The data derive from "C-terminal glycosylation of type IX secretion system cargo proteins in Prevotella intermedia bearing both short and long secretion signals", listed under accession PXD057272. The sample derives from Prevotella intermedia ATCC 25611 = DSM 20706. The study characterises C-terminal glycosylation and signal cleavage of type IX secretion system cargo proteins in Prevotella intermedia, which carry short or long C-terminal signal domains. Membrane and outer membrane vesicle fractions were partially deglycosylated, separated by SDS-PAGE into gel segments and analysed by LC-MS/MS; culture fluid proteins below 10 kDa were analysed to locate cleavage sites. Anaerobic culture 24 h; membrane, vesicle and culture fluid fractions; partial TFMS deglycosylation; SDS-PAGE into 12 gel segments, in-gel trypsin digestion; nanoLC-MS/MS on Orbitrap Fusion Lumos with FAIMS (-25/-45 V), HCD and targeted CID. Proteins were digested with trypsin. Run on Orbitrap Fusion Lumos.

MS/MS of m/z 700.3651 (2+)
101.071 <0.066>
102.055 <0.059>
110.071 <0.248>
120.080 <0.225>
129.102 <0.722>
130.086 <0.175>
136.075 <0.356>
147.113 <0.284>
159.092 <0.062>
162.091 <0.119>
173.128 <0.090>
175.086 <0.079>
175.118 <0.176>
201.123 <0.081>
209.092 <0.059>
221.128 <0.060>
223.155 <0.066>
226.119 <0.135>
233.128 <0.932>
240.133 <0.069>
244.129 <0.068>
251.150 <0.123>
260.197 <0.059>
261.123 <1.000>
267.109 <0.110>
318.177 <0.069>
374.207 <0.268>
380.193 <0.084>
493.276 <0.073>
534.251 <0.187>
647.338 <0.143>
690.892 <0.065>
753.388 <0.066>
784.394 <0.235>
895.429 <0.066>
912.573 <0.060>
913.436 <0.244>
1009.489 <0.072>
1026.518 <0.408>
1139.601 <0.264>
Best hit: [Delta:H(2)C(2)]-AYIIEHLSEGNK, 0.85; another sequence or form, 0.15
Mods: an acetaldehyde adduct on the N-terminus
Calculated mass: 1398.7143 Da
Mass error: +0.9 ppm
Intensity explained: 84%
Protein: Pyrophosphate--fructose 6-phosphate 1-phosphotransferase (pfp, A0A2M8TLD3)
Taxon: Prevotella intermedia
Neutral mass: 1398.716 Da
Fragment ions: 261.123: b2, 233.128: a2, 129.102: y1-18, 1026.518: y9, 136.075: immonium Y, 147.113: y1, 374.207: b3, 1139.601: y10, 110.071: immonium H, 913.436: y8, 784.394: y7, 534.251: y5, 130.086: y1-17, 647.338: y6, 251.150: HL internal, 267.109: EH internal, 173.128: LS-28 internal, 380.193: IEH internal, 201.123: LS internal, 493.276: IIEH internal, 1009.489: y9-17, 318.177: y3, 244.129: y2-17, 895.429: y8-18, 223.155: HL-28 internal, 753.388: b6, 102.055: immonium E